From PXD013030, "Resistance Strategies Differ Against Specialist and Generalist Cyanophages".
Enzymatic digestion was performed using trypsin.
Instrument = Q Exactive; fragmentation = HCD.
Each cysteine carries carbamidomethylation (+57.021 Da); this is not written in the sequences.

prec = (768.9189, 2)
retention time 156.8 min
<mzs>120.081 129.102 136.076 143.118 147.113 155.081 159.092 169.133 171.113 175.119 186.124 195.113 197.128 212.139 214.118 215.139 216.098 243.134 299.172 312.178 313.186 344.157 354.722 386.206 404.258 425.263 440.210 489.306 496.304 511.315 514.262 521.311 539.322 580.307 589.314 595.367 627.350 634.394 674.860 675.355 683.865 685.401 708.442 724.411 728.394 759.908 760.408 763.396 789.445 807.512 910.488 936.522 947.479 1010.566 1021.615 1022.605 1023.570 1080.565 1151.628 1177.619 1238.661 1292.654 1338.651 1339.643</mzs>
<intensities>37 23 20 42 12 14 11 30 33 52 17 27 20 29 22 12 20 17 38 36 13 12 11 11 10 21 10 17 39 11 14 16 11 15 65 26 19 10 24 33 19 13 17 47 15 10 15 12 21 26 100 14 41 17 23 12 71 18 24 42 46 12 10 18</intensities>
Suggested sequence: AVQSQLWEVAIHR (0.99)
Formula: C69H109N21O19 | Theoretical neutral mass: 1535.8209 Da | Neutral mass: 1535.823 Da
Assignments: 143.118 a2, 159.092 Imm-W, 171.113 b2, 175.119 y1, 216.098 internal QS, 299.172 b3, 312.178 y2, 344.157 internal QSQ, 386.206 b4, 425.263 y3, 496.304 y4, 514.262 b5, 595.367 y5, 627.350 b6, 674.860 y11-H2O²⁺, 675.355 y11-NH3²⁺, 683.865 y11²⁺, 724.411 y6, 759.908 p-H2O²⁺, 760.408 p-NH3²⁺, 910.488 y7, 1023.570 y8, 1151.628 y9, 1238.661 y10